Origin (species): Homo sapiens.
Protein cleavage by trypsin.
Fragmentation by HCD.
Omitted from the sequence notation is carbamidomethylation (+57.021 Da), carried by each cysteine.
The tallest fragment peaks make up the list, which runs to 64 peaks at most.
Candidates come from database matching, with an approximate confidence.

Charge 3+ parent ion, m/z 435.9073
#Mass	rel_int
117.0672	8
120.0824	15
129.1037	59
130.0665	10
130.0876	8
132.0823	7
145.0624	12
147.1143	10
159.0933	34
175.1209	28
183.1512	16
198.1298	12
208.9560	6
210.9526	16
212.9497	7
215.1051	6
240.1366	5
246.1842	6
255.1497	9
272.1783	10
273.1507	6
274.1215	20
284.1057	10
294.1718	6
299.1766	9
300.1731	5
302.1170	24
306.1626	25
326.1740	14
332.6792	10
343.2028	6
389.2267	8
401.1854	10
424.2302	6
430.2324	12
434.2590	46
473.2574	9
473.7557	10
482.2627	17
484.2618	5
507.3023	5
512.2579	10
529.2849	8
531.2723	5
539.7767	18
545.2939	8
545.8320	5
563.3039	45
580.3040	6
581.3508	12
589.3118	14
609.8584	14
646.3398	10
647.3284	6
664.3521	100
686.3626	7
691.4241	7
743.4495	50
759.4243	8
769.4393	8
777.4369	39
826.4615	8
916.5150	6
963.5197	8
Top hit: KVDWLTEKMR
Estimated probability: 99%
Alternatives: none close
Modifications: none | Elemental formula: C58H96N16O16S | Monoisotopic mass: 1304.6911 Da | Mass error: +6.9 ppm | Bonds covered: 9 of 9 | From protein: Eukaryotic initiation factor 4A-III (EIF4A3, P38919) | Location: 289-298 | Observed mass: 1304.700 Da
Interpreted peaks: {"y5": 664.3521, "y3": 434.2590, "y4": 563.3039, "y6": 777.4369, "imm. W": 159.0933, "y1": 175.1209, "y2": 306.1626, "internal-DW": 302.1170, "internal-DW-CO": 274.1215, "y8²⁺": 539.7767, "y7²⁺": 482.2627, "b3-NH3": 326.1740, "y9²⁺": 589.3118, "parent-NH3³⁺": 430.2324, "y7-H2O²⁺+i": 473.7557, "b4-NH3": 512.2579, "internal-WL-CO": 272.1783, "y5-H2O": 646.3398, "internal-VDW": 401.1854, "y5²⁺": 332.6792, "y7-H2O²⁺": 473.2574, "b4": 529.2849, "y6²⁺": 389.2267, "y7": 963.5197, "y6-H2O": 759.4243, "y4-H2O": 545.2939, "y4-H2O²⁺": 273.1507, "y5-NH3": 647.3284, "b3": 343.2028, "internal-VD": 215.1051, "y9-H2O²⁺": 580.3040, "internal-WL": 300.1731}